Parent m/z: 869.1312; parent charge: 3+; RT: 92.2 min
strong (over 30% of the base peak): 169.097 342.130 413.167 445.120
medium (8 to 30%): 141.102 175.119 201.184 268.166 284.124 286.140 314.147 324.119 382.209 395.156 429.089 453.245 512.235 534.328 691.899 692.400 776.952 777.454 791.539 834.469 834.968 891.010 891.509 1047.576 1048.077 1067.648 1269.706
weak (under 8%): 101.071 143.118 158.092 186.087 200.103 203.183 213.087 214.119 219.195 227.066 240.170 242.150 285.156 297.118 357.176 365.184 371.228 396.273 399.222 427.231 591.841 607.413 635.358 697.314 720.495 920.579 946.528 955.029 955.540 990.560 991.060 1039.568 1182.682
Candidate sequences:
#1 [Acetyl]-SDPAVNAQLDGIISDFEALK[iTRAQ8plex]R [confident, 99%]
Molecular formula: C107[13C]7H185N30[15N]O38 | Calculated monoisotopic mass: 2604.3702 Da | Intensity explained: 78% | Cleavages seen: 17 of 20 | Source protein: Septin-9 (Septin9, A6HL12) | Position in protein: 2-22 | Observed mass: 2604.372 Da | Stretches of unproven order: S1-P3, G11-I12
Assignments: 101.071 is imm(Q); 141.102 is internal PA-CO; 158.092 is y1-NH3; 169.097 is internal PA; 175.119 is y1; 186.087 is internal NA; 200.103 is internal AQ; 213.087 is internal DP; 214.119 is internal VN; 227.066 is b2-H2O; 242.150 is internal QL; 268.166 is internal PAV; 284.124 is internal DPA; 285.156 is internal AVN; 286.140 is internal LDG; 314.147 is internal NAQ; 324.119 is b3-H2O; 342.130 is b3; 357.176 is internal QLD; 371.228 is internal GIIS; 382.209 is internal PAVN; 395.156 is b4-H2O; 396.273 is y4²⁺; 399.222 is internal LDGI; 413.167 is b4; 427.231 is internal NAQL; 453.245 is internal PAVNA; 512.235 is b5; 534.328 is y6²⁺; 591.841 is y7²⁺; 607.413 is y2; 635.358 is y8²⁺; 691.899 is y9²⁺; 692.400 is y9²⁺ M+1; 697.314 is b7; 720.495 is y3; 776.952 is y11²⁺; 777.454 is y11²⁺ M+1; 791.539 is y4; 834.469 is y12²⁺; 834.968 is y12²⁺ M+1; 891.010 is y13²⁺; 891.509 is y13²⁺ M+1; 920.579 is y5; 946.528 is y14-NH3²⁺; 955.029 is y14²⁺; 955.540 is y14²⁺ M+1; 990.560 is y15²⁺; 991.060 is y15²⁺ M+1; 1047.576 is y16²⁺; 1048.077 is y16²⁺ M+1; 1067.648 is y6; 1182.682 is y7; 1269.706 is y8

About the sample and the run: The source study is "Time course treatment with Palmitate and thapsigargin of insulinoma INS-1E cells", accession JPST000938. Sample origin: Rattus rattus. Cleaved with trypsin. Which instrument and fragmentation? LTQ Orbitrap Velos and HCD.